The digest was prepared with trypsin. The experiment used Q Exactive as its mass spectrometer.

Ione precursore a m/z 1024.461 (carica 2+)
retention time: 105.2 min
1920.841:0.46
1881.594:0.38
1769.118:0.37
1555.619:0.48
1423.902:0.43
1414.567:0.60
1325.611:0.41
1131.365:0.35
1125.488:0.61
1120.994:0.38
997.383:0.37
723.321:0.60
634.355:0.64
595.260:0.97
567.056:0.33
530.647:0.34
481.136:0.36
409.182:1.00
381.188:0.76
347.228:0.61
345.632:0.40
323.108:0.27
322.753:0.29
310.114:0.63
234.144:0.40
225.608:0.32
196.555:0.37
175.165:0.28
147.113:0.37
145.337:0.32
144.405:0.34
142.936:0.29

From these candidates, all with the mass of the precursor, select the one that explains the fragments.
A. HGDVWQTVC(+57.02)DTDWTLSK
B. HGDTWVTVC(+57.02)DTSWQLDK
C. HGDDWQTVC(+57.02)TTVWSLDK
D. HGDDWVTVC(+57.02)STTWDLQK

A
For the b and y ions, the match counts are 11 for A, 2 for B, 2 for C and 2 for D.

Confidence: confident
What each peak is:
147.113	y1
234.144	y2
347.228	y3
634.355	y5
1125.488	y9
1325.611	y11
310.114	b3
409.182	b4
595.260	b5
723.321	b6
1414.567	b12
381.188	a4